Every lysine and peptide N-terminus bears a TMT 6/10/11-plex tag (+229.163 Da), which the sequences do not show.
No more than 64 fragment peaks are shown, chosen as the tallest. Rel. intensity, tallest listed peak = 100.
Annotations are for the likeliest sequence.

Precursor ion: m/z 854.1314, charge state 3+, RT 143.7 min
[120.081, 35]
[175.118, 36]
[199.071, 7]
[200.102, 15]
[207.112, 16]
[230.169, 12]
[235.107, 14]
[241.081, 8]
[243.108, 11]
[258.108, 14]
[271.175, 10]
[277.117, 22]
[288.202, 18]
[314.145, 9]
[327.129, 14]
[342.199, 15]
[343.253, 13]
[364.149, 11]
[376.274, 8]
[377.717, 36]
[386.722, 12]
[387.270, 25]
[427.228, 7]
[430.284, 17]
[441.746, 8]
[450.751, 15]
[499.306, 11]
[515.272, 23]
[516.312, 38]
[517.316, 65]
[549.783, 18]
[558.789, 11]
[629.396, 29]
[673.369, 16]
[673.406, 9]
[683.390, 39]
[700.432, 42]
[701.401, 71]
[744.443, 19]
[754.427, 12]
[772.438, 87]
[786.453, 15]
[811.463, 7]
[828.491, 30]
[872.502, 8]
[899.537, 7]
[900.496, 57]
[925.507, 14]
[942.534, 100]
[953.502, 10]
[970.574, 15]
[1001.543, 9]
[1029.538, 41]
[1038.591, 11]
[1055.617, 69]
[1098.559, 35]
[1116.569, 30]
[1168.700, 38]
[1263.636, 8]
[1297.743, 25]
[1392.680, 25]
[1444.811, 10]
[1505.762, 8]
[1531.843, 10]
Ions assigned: y1 (175.118) | y2 (288.202) | y3 (387.270) | y4 (516.312) | y5 (629.396) | y6 (700.432) | y7 (828.491) | y8 (942.534) | y9 (1055.617) | y10 (1168.700) | y11 (1297.743) | y12 (1444.811) | y13 (1531.843) | b1 (343.253) | b2 (430.284) | b3 (517.316) | b5 (701.401) | b6 (772.438) | b7 (900.496) | b8 (1029.538) | b9 (1116.569) | b10 (1263.636) | b11 (1392.680) | b12 (1505.762) | y2-NH3 (271.175) | y7-NH3 (811.463) | y8-NH3 (925.507) | y9-NH3 (1038.591) | b3-H2O (499.306) | b5-H2O (683.390) | b6-H2O (754.427) | b9-H2O (1098.559) | a5 (673.406) | a6 (744.443) | a7 (872.502) | a8 (1001.543) | internal AQ (200.102) | internal SF-CO (207.112) | internal SF (235.107) | internal NQ (243.108) | internal QE (258.108) | internal FE (277.117) | internal NQA (314.145) | internal IEV (342.199) | internal ESF (364.149) | internal LNQA (427.228) | imm(F) (120.081) | tag ion (230.169)
Top hit: LSSPSAQESFELLNQAIEVLR (very high)
Calculated monoisotopic mass: 2559.3747 Da | Intensity explained: 85% | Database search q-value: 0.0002 | Source protein: Nuclear pore complex protein Nup88 (mbo, Q9GYU8) | Location: 513-533 | Neutral mass: 2559.372 Da

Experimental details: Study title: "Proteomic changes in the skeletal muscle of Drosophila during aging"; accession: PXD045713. The material is from Drosophila melanogaster. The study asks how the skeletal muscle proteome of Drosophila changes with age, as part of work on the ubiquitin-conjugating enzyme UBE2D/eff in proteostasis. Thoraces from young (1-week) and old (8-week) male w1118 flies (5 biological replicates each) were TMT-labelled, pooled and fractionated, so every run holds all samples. Conditions of this sample: run type: fraction series; strain: w1118; material: thorax (skeletal muscle), male; mixed conditions: age 1 week and 8 weeks; fraction: 2. Protein digestion was performed with trypsin. Fragmentation by HCD; spectra measured on Orbitrap Fusion.